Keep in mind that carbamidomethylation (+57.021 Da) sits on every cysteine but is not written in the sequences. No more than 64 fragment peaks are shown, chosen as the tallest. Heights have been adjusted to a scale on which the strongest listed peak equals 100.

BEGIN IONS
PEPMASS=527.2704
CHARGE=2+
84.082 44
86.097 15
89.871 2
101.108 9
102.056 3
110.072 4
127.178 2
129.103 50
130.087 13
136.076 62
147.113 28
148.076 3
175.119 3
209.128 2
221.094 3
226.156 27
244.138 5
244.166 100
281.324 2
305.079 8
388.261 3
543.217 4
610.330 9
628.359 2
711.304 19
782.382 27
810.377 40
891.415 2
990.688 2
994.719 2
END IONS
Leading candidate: (fo)-GDGREPAVPK
How sure: 0.35
Fragment ions: imm(K-NH3) 84.082, imm(K) 101.108, imm(E) 102.056, y1-H2O 129.103, y1-NH3 130.087, y1 147.113, y2-H2O 226.156, y2 244.166, b5 543.217, b7 711.304, a8 782.382, b8 810.377

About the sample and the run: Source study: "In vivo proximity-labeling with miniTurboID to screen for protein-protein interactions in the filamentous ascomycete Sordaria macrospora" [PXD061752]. Biological source: Sordaria macrospora. Recorded for this sample: material: mycelium, biotin affinity-enriched proteins; medium: Biomalt maize medium. Proteolytic enzyme: trypsin. Data were collected on Q Exactive HF. Note that fragments of known charge are reported as if singly charged.